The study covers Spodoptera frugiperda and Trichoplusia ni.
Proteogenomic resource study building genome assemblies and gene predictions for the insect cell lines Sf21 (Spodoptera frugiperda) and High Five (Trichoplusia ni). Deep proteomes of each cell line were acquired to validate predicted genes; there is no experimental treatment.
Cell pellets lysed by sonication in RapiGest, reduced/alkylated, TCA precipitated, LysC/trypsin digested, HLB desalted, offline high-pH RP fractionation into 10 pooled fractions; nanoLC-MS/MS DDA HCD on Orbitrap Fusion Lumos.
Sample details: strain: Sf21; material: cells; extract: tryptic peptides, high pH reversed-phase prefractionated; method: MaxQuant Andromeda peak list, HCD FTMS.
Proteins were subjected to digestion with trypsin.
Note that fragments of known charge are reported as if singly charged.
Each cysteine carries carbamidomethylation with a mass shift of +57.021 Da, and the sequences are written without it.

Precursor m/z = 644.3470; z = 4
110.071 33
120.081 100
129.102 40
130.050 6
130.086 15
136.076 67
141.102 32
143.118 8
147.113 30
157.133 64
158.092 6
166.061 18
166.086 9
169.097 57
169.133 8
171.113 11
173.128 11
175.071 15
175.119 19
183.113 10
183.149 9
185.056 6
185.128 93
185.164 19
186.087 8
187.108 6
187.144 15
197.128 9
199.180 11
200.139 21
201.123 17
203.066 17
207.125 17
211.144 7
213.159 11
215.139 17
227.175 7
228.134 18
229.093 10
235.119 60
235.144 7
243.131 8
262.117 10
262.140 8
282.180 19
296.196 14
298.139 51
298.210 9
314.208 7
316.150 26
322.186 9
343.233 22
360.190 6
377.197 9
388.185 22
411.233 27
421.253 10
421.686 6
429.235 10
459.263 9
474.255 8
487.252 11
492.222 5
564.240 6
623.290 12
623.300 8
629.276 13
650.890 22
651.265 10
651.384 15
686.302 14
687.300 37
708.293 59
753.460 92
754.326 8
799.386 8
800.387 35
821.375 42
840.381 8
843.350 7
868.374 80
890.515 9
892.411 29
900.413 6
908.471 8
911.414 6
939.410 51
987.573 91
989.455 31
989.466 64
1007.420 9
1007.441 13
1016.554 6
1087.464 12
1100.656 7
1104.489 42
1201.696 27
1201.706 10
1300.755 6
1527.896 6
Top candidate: DSLLENNNFNIVTLPHPAGGKPVK
Assignment confidence: 99%
Formula: C115H184N32O35
Error: -0.5 ppm
Explained intensity: 31%
Backbone bonds with an ion: 13 of 23
Order not shown by the fragments: D1-S2, E5-N8, N10-I11, P17-K21, P22-V23
Peaks accounted for: [(110.071, "H immonium"), (120.081, "F immonium"), (129.102, "y1-H2O"), (130.086, "y1-NH3"), (147.113, "y1"), (175.071, "a2"), (185.056, "b2-H2O"), (186.087, "internal-AGG"), (203.066, "b2"), (296.196, "internal-SLL-H2O"), (298.139, "b3-H2O"), (314.208, "internal-SLL"), (316.150, "b3"), (343.233, "y3"), (411.233, "internal-PAGGK"), (429.235, "b4"), (650.890, "y13^2"), (753.460, "y8"), (890.515, "y9"), (900.413, "b8"), (987.573, "y10"), (1100.656, "y11"), (1201.706, "y12"), (1527.896, "y15")]